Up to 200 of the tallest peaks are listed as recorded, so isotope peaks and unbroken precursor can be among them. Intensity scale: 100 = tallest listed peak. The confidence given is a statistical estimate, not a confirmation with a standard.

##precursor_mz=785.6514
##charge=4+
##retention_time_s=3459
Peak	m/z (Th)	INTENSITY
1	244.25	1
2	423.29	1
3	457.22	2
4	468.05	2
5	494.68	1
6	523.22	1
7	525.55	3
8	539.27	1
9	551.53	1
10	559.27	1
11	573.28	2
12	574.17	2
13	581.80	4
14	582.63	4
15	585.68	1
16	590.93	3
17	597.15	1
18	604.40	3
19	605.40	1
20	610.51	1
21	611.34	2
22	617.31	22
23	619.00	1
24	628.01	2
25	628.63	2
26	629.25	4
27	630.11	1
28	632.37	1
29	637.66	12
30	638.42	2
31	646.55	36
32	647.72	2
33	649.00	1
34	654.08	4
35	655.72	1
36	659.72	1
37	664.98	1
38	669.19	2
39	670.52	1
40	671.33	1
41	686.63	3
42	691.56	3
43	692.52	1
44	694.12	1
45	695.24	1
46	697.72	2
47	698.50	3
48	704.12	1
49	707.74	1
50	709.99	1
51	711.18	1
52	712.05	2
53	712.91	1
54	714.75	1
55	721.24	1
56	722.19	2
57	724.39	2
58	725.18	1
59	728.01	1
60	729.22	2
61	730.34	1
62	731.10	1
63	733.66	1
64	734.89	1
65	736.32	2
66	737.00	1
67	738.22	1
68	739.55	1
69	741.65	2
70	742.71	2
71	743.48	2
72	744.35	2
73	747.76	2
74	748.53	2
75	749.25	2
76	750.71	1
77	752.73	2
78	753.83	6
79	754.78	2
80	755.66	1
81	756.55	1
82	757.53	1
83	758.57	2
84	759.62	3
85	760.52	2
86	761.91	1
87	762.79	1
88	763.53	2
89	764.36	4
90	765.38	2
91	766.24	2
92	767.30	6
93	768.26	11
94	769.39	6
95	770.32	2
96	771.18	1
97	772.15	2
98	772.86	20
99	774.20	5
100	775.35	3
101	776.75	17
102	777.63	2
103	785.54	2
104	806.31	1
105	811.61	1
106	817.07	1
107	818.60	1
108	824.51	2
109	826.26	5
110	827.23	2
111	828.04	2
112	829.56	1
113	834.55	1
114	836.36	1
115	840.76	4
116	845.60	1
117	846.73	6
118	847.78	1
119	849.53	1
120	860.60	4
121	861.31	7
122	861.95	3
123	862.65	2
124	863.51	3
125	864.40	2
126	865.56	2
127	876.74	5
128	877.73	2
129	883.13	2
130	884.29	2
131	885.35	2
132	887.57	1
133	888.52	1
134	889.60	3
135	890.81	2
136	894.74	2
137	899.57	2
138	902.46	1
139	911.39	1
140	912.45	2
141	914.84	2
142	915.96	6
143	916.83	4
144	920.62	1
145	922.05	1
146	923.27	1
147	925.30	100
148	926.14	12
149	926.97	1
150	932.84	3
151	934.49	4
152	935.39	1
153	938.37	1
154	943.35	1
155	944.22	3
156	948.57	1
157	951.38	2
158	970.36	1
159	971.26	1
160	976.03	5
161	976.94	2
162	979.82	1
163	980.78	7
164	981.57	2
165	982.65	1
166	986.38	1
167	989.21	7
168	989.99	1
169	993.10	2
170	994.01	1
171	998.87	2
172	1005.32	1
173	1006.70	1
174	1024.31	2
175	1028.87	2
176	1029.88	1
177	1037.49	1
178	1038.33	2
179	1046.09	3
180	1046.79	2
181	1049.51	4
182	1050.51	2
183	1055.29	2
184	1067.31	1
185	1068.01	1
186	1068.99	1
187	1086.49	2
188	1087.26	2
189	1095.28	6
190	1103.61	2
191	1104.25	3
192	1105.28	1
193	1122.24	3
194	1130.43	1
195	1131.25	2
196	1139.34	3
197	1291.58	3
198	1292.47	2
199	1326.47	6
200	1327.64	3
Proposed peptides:
1. KSQIFSTAADNQPTVTIQVFEGERPM[+15.9949]TK [high, 98%]
Formula: C136H219N37O46S | Calculated monoisotopic mass: 3138.5656 Da | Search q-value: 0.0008 | Observed mass: 3138.576 Da | Order not shown by the fragments: K1-I4, S6-A8, P13-V15, T16-K28
Ions assigned:
ion	m/z
b4	457.22
b5	604.40
b5 iso1	605.40
y16+++	617.31
b12++	646.55
y13++	776.75
b8	863.51
b8 iso1	864.40
y16++	925.30
b9	934.49
b9 iso1	935.39
y17++	989.21
y18++	1046.09
b10	1049.51
b10 iso1	1050.51
b12	1291.58
b12 iso1	1292.47

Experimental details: The sample originates from Magallana gigas. The digesting enzyme was trypsin. Fragmentation technique: CID. Fragments were measured at unit resolution, so match them within 0.5 m/z.